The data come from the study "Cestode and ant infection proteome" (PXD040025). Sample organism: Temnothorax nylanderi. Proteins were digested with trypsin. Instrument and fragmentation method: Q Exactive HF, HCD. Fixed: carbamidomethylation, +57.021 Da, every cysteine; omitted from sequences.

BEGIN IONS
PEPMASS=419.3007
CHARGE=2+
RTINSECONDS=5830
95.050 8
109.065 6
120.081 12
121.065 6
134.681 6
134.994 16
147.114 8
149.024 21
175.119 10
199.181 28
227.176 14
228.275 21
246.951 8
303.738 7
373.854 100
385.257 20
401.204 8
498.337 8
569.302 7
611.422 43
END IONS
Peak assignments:
175.119  y1
385.257  y3
498.337  y4
611.422  y5
227.176  b2
199.181  a2
Shortlist:
#1 LLLLPIR | very low, 30%
#2 LLLIPLR | very low, 30%
#3 ILLLPIR | very low, 30%
The sequence fits with Ile and with Leu.
Neutral mass: 836.587 Da